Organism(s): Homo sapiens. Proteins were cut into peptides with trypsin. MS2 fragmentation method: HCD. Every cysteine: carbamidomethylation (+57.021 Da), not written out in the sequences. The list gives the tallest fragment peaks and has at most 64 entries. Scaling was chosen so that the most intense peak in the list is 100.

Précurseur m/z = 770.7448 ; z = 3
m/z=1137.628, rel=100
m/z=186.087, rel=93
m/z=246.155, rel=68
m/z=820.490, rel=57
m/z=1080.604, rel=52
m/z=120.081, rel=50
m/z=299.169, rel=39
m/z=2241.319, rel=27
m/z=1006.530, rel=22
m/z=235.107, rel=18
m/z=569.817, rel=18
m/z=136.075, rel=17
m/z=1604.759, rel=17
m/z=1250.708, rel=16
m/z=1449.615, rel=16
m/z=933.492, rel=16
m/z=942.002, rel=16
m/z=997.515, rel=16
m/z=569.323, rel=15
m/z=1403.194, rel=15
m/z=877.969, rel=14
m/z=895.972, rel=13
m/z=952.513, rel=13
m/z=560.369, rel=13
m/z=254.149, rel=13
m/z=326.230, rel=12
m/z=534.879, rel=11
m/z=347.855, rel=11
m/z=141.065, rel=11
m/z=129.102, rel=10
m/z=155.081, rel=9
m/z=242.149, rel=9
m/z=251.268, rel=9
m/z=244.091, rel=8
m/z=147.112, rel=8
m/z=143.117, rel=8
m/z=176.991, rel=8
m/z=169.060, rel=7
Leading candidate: ANLQELDQFLGPYPYATLKK at M+1, strong
Chemical formula: C108H165N25O31; Intensity explained: 65%; Cleavages seen: 9 of 19; Taxon: Homo sapiens
Explained peaks:
y1	147.112
y5	560.369
y7	820.490
y9	1080.604
y10	1137.628
y10²⁺	569.323
y11	1250.708
y16²⁺	942.002
b2	186.087
b3	299.169
y1-H2O	129.102
y16-NH3²⁺	933.492
y17-NH3²⁺	997.515
b2-NH3	169.060
int(GP)	155.081
int(YA)	235.107
int(LQ)	242.149
int(DQ)	244.091
imm F	120.081
imm Y	136.075